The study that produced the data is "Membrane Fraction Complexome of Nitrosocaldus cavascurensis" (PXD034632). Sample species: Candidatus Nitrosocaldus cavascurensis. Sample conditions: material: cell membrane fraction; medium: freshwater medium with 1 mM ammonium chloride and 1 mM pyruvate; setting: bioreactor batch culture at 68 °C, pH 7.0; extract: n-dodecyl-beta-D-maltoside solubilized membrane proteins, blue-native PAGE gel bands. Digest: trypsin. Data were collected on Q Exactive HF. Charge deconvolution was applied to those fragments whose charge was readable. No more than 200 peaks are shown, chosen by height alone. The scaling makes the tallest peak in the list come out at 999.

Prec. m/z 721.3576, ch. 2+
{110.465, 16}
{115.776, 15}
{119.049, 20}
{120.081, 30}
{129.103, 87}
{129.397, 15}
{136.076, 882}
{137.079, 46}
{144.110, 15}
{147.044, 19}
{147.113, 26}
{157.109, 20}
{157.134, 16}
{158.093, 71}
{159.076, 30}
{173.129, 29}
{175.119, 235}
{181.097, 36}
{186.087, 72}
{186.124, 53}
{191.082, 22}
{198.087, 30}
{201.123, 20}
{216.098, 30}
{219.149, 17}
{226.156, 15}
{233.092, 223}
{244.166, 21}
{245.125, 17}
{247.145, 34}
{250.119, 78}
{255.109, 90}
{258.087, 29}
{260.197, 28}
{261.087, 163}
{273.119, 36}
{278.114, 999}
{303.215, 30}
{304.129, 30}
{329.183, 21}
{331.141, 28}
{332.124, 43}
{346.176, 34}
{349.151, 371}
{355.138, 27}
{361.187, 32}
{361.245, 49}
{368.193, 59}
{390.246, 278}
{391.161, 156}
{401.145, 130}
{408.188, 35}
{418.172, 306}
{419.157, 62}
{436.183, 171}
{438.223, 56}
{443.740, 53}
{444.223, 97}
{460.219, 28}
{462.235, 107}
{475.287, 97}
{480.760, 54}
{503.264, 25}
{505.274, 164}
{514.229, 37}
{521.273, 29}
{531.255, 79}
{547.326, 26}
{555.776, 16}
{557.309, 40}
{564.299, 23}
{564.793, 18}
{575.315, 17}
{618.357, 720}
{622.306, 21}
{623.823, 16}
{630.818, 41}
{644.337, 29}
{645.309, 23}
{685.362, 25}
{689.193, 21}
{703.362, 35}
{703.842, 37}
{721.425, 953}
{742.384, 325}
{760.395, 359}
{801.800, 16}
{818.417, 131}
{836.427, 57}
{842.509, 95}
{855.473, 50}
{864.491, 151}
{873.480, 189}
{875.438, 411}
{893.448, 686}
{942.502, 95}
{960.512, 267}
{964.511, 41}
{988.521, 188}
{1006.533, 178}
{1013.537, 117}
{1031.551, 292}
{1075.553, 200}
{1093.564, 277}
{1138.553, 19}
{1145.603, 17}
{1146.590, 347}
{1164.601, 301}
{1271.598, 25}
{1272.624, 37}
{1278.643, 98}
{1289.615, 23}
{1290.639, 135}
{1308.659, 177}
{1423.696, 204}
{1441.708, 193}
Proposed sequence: YNASIGW[+31.9898]IDSKR, 0.90
PTMs: dioxidation on W7
Calculated mass: 1440.6997 Da
Explained intensity: 59%
Cleavages seen: 11 of 11
Observed mass: 1440.701 Da
Residues whose order the peaks leave open: none
Fragment matches: 278.114 b2; 136.076 imm. Y; 618.357 y5; 893.448 y7; 875.438 y7-H2O; 349.151 b3; 1146.590 y10-H2O; 418.172 b4-H2O; 1164.601 y10; 390.246 y3; 1093.564 y9; 175.119 y1; 1075.553 y9-H2O; 1441.708 precursor; 988.521 y8-H2O; 1006.533 y8; 436.183 b4; 505.274 y4; 261.087 b2-NH3; 818.417 y6-H2O; 1278.643 y11; 255.109 int(NAS-H2O); 531.255 b5-H2O; 250.119 a2; 186.087 int(NA); 158.093 y1-NH3; 419.157 b4-NH3; 836.427 y6; 438.223 y7-H2O 2+; 137.079 imm. Y isotope; 332.124 b3-NH3; 630.818 y11-H2O 2+; 273.119 int(NAS); 408.188 a4; 303.215 y2; 159.076 int(AS); 173.129 int(SI-CO); 331.141 b3-H2O; 329.183 int(ASIG); 157.109 y1-H2O; 201.123 int(SI)